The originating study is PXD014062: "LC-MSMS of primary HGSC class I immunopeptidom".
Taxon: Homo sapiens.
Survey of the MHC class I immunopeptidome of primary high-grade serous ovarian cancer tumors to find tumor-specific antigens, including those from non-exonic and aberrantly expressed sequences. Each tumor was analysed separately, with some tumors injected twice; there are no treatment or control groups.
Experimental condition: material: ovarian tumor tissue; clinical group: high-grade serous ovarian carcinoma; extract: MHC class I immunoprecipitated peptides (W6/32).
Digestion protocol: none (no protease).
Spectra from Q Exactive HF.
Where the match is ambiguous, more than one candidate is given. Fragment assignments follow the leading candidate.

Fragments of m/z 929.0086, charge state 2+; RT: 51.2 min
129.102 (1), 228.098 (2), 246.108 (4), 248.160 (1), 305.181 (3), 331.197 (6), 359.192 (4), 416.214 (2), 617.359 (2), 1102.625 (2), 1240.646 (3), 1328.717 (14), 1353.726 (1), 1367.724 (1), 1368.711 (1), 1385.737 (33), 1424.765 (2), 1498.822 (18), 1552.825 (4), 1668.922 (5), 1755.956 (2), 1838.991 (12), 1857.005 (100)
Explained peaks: 129.102: y1-H2O, 228.098: b3-H2O, 246.108: b3, 248.160: y2, 305.181: y3, 331.197: a4, 359.192: b4, 416.214: y4-NH3, 617.359: y6, 1102.625: y10, 1240.646: b12, 1328.717: y12, 1353.726: b13, 1367.724: y13-H2O, 1368.711: y13-NH3, 1385.737: y13, 1424.765: b14, 1498.822: y14, 1552.825: b15, 1668.922: y16, 1755.956: y17, 1857.005: prec
Match: TSGILGPETLRDLAQGTK - confident, 99%
PTMs: none
Molecular formula: C79H137N23O28
Calculated monoisotopic mass: 1856.0003 Da
Share of listed intensity explained: 95%
Cleavages seen: 12 of 17
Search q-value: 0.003
Species: Homo sapiens
Precursor neutral mass: 1856.003 Da
Stretches of unproven order: P7-E8, T9-D12, T17-K18